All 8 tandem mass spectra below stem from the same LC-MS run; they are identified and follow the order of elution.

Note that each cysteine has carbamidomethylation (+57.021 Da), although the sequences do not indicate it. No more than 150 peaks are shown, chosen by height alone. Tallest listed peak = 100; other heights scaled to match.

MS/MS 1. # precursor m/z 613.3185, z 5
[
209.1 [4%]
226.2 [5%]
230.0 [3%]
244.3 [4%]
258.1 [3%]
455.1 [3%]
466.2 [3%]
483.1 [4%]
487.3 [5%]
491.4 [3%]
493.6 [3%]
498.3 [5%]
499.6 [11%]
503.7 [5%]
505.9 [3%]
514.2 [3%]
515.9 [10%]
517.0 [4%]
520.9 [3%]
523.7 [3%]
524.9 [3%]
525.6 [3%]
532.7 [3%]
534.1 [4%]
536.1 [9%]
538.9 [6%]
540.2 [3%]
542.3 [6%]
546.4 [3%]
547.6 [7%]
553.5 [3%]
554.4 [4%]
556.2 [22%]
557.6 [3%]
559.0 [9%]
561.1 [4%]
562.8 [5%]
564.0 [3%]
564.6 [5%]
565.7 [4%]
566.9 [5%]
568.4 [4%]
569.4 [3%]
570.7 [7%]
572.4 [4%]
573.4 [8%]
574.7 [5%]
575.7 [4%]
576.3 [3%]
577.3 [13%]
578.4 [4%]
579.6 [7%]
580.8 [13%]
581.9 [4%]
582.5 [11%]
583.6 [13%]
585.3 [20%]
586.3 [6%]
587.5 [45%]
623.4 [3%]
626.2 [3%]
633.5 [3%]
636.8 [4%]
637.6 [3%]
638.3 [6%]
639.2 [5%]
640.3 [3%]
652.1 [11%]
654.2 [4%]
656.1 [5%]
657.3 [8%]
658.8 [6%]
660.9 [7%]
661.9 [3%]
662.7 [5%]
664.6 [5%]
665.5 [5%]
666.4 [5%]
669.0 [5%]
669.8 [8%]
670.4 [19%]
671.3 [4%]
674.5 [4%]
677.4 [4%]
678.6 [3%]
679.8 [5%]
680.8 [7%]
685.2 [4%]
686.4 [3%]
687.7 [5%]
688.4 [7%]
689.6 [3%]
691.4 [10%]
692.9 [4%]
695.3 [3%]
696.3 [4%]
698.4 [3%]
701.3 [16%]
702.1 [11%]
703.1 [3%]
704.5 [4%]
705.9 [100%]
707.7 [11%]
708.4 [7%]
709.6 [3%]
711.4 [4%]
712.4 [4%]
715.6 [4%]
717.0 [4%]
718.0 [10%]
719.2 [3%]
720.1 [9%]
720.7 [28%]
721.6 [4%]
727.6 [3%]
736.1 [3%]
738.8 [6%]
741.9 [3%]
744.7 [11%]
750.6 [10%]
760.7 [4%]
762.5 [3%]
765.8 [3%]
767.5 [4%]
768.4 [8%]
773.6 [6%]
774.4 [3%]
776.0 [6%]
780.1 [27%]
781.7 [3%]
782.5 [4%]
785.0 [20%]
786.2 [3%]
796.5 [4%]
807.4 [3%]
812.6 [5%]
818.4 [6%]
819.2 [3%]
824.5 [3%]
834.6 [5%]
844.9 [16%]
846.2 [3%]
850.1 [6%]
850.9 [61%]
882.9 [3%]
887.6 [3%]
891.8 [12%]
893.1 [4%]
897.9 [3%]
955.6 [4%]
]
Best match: DKAAKPDGEIKKNVETEVTSRSTSSQEK
Probability: 0.99
Modifications: none; Error: +1.1 ppm; Taxon: Schizosaccharomyces pombe; Observed mass: 3061.556 Da
Fragment annotation: 577.3 -> b(11)++ | 652.1 -> b(18)+++ | 669.8 -> y(12)++ | 718.0 -> y(19)+++ | 720.7 -> y(13)++ | 780.1 -> y(21)+++ | 785.0 -> y(14)++ | 850.9 -> y(23)+++ | 891.8 -> y(16)++

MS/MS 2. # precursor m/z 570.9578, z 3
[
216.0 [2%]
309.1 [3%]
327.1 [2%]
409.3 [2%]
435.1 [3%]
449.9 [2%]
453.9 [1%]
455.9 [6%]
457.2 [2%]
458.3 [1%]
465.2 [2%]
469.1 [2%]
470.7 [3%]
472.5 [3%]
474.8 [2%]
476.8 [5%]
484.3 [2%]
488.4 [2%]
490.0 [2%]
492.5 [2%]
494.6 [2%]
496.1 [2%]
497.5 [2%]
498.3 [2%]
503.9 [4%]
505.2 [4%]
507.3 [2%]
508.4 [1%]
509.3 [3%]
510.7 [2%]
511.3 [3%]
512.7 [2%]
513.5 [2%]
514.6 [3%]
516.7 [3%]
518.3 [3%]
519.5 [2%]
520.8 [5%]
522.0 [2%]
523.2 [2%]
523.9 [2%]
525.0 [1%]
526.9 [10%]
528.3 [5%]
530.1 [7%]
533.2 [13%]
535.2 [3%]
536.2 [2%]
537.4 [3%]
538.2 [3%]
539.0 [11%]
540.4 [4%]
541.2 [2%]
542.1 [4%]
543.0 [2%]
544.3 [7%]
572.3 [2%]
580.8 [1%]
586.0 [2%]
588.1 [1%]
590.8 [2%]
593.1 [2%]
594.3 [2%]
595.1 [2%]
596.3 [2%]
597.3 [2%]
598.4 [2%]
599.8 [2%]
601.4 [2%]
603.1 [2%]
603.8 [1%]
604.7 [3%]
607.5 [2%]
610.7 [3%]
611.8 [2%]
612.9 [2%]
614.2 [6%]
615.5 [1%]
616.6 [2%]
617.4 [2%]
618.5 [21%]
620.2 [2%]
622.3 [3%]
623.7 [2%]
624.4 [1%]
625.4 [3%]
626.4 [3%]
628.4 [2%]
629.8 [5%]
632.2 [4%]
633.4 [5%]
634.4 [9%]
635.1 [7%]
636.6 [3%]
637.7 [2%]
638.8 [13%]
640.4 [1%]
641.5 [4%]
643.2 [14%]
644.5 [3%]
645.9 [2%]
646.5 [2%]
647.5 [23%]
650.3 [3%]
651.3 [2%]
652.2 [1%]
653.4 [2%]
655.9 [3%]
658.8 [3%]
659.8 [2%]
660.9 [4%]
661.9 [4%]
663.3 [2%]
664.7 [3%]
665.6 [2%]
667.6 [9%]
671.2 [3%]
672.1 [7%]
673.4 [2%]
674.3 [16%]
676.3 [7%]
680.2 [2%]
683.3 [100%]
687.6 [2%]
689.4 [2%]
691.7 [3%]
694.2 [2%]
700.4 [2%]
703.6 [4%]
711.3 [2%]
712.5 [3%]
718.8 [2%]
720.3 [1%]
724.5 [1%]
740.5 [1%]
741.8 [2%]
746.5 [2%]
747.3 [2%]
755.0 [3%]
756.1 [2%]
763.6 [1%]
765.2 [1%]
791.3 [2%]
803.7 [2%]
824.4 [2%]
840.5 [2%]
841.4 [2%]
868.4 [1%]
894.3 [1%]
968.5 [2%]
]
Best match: DSSKSEMEALKAKSIS
Probability: 0.90
Modifications: none; Error: +0.6 ppm; Taxon: Schizosaccharomyces pombe; Observed mass: 1709.852 Da
Fragment annotation: 633.4 -> y(6)+ | 634.4 -> b(6)+ | 647.5 -> y(12)++

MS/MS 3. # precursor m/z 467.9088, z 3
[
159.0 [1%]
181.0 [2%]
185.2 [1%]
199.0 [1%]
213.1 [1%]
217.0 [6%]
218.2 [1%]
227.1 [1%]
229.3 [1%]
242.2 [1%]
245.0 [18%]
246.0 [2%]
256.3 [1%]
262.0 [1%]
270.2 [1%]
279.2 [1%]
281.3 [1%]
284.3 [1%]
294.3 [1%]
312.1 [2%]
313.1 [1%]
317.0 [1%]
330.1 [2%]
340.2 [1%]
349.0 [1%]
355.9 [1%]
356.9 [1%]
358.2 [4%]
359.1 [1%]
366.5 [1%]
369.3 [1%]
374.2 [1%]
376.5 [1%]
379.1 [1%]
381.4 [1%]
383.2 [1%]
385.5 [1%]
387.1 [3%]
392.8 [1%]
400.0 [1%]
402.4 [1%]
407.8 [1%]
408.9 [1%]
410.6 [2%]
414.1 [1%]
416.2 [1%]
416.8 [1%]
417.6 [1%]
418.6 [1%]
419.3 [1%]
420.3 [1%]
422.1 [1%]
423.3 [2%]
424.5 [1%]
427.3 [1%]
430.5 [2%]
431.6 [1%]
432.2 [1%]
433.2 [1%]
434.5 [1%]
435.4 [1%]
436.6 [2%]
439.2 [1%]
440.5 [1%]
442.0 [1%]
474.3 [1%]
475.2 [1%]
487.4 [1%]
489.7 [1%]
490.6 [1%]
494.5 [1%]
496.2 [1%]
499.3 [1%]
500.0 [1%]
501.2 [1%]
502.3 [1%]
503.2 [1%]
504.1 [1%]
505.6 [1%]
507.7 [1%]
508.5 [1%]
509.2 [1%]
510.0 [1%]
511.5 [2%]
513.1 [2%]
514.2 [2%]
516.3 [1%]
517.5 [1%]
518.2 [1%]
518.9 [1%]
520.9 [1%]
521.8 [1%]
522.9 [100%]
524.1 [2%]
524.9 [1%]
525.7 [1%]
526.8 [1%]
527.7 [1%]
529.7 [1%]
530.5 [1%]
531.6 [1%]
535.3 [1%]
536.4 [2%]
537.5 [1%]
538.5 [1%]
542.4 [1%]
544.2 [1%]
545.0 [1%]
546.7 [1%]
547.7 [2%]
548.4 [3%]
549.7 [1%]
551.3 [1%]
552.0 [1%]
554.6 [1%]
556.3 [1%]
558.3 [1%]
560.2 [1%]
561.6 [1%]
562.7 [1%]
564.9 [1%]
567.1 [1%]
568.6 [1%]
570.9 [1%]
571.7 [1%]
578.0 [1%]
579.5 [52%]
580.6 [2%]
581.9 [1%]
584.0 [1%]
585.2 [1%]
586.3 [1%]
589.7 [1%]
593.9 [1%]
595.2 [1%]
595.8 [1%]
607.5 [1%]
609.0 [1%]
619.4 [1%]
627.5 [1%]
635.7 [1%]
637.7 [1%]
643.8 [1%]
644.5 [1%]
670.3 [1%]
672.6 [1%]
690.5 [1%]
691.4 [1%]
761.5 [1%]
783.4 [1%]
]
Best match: DEIPSVEEKIKD
Probability: 0.90
Modifications: none; Error: +0.8 ppm; Taxon: Schizosaccharomyces pombe; Observed mass: 1400.705 Da
Fragment annotation: 217.0 -> a(2)+ | 245.0 -> b(2)+ | 522.9 -> y(9)++ | 579.5 -> y(10)++

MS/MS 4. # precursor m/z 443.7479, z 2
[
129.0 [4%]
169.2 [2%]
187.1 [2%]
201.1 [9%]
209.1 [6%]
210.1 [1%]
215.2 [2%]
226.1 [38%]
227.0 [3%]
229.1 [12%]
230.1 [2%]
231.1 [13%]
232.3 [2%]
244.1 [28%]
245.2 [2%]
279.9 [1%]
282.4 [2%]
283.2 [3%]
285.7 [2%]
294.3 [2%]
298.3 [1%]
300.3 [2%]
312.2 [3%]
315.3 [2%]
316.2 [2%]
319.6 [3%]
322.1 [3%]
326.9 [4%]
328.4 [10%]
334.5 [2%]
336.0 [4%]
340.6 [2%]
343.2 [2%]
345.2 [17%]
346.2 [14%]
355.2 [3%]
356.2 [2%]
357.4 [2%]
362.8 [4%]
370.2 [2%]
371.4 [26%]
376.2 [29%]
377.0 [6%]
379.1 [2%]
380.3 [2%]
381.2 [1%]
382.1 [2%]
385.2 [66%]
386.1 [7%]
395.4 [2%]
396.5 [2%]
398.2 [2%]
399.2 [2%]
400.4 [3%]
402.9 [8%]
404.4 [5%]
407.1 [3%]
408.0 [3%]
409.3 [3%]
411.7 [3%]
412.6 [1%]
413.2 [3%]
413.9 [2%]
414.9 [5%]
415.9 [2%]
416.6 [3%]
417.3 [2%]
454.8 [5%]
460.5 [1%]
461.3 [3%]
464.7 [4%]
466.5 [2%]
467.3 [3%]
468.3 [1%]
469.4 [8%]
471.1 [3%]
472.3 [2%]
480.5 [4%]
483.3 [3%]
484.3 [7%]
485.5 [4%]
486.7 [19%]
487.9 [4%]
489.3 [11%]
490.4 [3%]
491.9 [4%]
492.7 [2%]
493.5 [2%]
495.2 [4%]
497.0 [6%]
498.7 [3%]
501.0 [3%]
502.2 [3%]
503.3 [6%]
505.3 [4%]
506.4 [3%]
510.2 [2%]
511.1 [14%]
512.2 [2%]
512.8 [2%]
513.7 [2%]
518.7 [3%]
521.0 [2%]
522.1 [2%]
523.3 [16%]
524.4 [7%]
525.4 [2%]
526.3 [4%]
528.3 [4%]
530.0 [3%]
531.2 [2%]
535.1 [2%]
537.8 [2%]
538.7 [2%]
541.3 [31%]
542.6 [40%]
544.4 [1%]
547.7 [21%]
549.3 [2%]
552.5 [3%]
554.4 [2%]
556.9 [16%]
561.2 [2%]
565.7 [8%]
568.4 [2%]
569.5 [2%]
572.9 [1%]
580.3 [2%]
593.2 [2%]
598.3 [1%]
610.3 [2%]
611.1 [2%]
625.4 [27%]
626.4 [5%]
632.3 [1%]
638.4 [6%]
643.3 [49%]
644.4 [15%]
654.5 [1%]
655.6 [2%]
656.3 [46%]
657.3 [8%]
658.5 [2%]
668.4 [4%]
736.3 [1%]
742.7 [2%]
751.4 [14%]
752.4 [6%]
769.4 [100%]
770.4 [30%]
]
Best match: DKTPVDLV
Probability: 0.99
Modifications: none; Error: +0.6 ppm; Taxon: Schizosaccharomyces pombe; Observed mass: 885.481 Da
Fragment annotation: 226.1 -> b(2)-H2O+ | 231.1 -> y(2)+ | 244.1 -> b(2)+ | 345.2 -> b(3)+ | 346.2 -> y(3)+ | 385.2 -> b(7)++ | 523.3 -> b(5)-H2O+ | 524.4 -> b(5)-H2O+ 13C | 541.3 -> b(5)+ | 625.4 -> y(6)-H2O+ | 626.4 -> y(6)-H2O+ 13C | 643.3 -> y(6)+ | 644.4 -> y(6)+ 13C | 656.3 -> b(6)+ | 657.3 -> b(6)+ 13C | 751.4 -> b(7)-H2O+ | 769.4 -> b(7)+ | 770.4 -> b(7)+ 13C

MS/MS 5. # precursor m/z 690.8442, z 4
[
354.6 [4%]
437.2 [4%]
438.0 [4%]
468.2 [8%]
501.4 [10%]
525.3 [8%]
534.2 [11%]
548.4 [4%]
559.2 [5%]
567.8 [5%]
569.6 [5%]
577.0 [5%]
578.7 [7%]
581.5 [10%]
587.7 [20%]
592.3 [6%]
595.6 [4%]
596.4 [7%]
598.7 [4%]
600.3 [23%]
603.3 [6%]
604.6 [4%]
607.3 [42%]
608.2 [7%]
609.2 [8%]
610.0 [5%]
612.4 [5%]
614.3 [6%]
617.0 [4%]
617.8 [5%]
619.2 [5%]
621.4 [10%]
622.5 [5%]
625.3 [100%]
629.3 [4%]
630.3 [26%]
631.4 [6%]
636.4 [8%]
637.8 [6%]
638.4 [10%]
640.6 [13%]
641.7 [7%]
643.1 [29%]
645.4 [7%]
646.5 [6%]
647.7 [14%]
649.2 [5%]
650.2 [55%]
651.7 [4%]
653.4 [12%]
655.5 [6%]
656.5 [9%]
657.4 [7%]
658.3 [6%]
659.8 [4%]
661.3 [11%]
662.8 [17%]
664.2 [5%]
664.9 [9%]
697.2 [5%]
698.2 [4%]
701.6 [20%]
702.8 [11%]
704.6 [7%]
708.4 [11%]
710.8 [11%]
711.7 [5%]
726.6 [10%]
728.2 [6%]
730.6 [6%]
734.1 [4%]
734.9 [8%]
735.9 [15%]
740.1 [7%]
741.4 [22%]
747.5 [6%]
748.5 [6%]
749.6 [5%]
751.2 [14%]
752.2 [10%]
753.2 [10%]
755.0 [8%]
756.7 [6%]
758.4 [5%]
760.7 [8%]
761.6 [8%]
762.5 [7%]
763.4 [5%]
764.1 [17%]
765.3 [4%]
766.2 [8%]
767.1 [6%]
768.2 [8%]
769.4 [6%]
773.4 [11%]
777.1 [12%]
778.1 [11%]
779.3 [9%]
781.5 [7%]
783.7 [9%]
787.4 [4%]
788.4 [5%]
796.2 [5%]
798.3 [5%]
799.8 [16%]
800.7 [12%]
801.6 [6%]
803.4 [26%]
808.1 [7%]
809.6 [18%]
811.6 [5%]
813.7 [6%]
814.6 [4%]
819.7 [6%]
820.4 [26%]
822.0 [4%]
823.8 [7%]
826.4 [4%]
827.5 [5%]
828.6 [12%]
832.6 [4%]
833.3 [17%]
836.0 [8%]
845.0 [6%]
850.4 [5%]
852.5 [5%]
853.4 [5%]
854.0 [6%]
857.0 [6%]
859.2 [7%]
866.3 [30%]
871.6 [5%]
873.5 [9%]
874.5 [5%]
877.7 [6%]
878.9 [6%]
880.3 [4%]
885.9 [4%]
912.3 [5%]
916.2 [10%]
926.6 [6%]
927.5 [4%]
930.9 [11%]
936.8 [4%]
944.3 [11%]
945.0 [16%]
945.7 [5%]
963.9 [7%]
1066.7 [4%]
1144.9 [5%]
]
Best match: DAKNGYMLTNRHVVCAGPFVGHAVF
Probability: 0.98
Modifications: only the fixed ones; Error: +1.9 ppm; Taxon: Schizosaccharomyces pombe; Observed mass: 2759.348 Da
Fragment annotation: 468.2 -> b(5)-H2O+ or b(12)+++ | 629.3 -> y(6)+ | 649.2 -> b(6)+ | 701.6 -> b(12)++ | 751.2 -> b(13)++ | 873.5 -> y(8)+ | 874.5 -> y(8)+ 13C | 916.2 -> b(16)++

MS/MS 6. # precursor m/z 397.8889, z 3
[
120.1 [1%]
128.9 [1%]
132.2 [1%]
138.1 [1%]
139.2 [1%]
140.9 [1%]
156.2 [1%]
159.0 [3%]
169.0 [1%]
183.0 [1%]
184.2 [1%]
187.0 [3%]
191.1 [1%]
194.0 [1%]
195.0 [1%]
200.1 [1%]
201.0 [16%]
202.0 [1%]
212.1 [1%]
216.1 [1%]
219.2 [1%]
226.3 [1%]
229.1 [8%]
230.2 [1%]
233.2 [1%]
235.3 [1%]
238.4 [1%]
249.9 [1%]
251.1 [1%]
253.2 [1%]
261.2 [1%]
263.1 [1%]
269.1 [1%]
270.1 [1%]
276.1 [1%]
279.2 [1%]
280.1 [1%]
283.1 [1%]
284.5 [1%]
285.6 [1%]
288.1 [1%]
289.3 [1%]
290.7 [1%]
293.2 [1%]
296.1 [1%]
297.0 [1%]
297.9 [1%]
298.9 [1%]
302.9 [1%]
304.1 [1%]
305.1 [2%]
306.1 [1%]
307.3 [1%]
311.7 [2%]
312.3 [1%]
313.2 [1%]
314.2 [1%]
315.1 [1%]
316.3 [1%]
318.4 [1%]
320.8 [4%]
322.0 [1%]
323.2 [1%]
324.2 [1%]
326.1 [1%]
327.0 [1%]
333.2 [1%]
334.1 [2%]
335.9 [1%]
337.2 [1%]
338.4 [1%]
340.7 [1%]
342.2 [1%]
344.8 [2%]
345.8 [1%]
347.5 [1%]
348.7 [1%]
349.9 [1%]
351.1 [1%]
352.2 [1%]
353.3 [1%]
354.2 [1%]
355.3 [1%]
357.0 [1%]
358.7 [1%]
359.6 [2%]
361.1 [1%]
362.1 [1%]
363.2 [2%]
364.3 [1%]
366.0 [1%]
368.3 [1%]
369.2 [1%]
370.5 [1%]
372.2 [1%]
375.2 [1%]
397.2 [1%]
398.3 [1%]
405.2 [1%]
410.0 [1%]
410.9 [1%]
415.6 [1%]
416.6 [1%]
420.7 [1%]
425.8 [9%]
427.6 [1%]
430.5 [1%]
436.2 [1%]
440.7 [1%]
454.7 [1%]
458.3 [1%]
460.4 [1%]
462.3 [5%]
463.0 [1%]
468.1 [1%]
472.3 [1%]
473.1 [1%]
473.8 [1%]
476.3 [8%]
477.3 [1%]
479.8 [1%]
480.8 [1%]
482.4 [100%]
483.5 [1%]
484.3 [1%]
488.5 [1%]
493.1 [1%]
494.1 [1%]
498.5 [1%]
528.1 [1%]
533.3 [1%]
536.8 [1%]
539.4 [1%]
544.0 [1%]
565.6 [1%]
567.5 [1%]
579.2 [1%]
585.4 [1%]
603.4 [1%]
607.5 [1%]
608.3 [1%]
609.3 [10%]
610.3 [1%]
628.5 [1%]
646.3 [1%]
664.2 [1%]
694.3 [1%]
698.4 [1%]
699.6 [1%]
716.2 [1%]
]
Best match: DLIRSMLRST
Probability: 0.90
Modifications: none; Error: +0.6 ppm; Taxon: Schizosaccharomyces pombe; Observed mass: 1190.645 Da
Fragment annotation: 201.0 -> a(2)+ | 229.1 -> b(2)+ | 425.8 -> y(7)++ | 476.3 -> y(4)+ | 477.3 -> y(4)+ 13C | 482.4 -> y(8)++

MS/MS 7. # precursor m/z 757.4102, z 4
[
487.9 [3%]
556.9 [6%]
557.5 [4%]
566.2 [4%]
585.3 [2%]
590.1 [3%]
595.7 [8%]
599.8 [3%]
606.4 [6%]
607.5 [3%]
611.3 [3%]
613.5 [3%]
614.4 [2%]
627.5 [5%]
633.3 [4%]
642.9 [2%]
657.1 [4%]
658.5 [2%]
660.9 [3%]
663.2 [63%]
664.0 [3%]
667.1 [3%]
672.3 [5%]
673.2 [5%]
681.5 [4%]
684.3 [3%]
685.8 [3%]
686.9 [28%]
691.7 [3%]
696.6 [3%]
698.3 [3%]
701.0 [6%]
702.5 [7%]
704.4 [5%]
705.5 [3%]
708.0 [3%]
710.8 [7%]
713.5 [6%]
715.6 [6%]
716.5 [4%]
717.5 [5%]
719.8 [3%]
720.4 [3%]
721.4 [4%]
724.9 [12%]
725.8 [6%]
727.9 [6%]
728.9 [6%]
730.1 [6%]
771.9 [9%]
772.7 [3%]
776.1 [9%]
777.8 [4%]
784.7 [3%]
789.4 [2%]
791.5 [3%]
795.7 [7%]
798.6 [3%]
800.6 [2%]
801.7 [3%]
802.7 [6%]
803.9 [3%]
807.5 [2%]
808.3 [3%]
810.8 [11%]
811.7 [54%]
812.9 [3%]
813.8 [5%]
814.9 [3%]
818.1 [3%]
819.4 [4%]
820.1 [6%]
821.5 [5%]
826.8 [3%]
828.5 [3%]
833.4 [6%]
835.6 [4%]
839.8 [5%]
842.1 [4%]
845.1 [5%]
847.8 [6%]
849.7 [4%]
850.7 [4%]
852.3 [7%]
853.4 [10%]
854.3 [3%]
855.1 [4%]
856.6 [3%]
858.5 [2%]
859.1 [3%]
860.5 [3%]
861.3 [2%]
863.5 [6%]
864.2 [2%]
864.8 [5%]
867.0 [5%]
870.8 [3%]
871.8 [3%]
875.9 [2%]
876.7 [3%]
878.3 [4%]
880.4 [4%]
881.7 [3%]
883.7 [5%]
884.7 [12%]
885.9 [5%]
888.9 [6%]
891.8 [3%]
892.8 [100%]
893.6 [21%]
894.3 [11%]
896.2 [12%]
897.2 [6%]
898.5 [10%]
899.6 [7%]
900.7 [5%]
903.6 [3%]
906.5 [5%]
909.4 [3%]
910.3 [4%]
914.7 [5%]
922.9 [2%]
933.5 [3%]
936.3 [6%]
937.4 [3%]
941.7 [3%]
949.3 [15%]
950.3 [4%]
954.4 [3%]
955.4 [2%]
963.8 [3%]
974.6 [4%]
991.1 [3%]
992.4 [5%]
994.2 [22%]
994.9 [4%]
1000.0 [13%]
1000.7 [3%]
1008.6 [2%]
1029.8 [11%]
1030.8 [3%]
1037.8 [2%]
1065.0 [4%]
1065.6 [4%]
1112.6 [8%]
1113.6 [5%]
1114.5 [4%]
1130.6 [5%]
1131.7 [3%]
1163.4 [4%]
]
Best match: DLLKTMPVMTIYTASRTLQGAEVRKGF
Probability: 0.99
Modifications: none; Error: +0.8 ppm; Taxon: Schizosaccharomyces pombe; Observed mass: 3025.612 Da
Fragment annotation: 595.7 -> y(16)+++ | 702.5 -> b(6)+ | 724.9 -> y(13)++ | 776.1 -> y(21)+++ | 853.4 -> y(23)+++ | 892.8 -> y(16)++ | 896.2 -> y(24)+++ | 898.5 -> b(8)+ | 899.6 -> b(8)+ 13C | 949.3 -> y(17)++ | 1000.0 -> y(18)++ | 1029.8 -> b(9)+ | 1030.8 -> b(9)+ 13C

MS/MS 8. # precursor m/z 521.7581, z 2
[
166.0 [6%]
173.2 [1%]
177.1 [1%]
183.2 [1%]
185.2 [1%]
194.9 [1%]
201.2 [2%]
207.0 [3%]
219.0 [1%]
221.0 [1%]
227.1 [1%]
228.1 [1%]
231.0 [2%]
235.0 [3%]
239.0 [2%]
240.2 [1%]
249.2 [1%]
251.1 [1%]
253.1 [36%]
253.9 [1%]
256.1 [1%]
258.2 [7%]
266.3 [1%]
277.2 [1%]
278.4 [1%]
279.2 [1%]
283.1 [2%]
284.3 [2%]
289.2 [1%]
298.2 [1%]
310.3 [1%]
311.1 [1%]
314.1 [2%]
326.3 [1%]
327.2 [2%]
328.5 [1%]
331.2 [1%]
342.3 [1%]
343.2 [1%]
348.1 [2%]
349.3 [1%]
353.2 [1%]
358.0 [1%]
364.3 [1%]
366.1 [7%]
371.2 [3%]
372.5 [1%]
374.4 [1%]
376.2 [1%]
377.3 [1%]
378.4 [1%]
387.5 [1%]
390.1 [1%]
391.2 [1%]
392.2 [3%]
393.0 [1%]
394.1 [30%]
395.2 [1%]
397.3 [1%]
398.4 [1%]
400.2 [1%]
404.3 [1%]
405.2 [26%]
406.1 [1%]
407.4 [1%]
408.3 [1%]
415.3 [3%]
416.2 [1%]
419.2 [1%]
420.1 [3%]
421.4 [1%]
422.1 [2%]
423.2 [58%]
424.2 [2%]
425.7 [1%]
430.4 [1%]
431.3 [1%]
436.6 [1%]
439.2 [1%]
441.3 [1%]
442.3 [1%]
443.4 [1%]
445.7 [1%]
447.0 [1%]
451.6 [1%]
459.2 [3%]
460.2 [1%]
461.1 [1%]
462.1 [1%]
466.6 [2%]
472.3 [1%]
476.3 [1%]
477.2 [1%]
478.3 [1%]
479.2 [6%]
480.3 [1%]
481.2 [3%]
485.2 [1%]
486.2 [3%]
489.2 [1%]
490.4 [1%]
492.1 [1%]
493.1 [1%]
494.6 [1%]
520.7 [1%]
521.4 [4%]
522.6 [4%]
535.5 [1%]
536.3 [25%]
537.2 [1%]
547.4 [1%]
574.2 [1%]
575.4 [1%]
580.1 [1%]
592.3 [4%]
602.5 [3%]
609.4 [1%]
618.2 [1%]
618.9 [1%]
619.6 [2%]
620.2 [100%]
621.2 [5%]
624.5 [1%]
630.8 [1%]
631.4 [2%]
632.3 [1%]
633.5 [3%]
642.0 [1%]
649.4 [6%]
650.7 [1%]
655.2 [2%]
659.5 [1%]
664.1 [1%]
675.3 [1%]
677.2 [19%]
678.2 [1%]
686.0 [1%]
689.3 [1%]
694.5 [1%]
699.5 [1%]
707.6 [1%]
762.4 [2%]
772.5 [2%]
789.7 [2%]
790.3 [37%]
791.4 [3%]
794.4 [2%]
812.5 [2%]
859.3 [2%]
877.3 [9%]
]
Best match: DDYLLGLSF
Probability: 0.99
Modifications: none; Error: -0.2 ppm; Taxon: Schizosaccharomyces pombe; Observed mass: 1041.502 Da
Fragment annotation: 166.0 -> y(1)+ | 231.0 -> b(2)+ | 235.0 -> y(2)-H2O+ | 253.1 -> y(2)+ | 348.1 -> y(3)-H2O+ | 394.1 -> b(3)+ | 395.2 -> b(3)+ 13C | 405.2 -> y(4)-H2O+ | 406.1 -> y(4)-H2O+ 13C | 423.2 -> y(4)+ | 424.2 -> y(4)+ 13C | 479.2 -> a(4)+ | 536.3 -> y(5)+ | 537.2 -> y(5)+ 13C | 620.2 -> b(5)+ | 621.2 -> b(5)+ 13C | 631.4 -> y(6)-H2O+ | 632.3 -> y(6)-H2O+ 13C | 649.4 -> y(6)+ | 677.2 -> b(6)+ | 678.2 -> b(6)+ 13C | 790.3 -> b(7)+ | 791.4 -> b(7)+ 13C | 794.4 -> y(7)-H2O+ | 812.5 -> y(7)+ | 859.3 -> b(8)-H2O+ | 877.3 -> b(8)+

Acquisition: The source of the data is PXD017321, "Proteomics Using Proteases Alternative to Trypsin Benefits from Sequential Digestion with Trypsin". The sample material stems from Schizosaccharomyces pombe OY26. The sample: strain: oy26; material: whole cell lysate; extract: in-gel digest with AspN. Protease for the digest: Asp-N. The measurements used LTQ Orbitrap Elite as the mass spectrometer and CID for fragmentation. Low-resolution MS/MS; allow 0.5 m/z on fragment masses.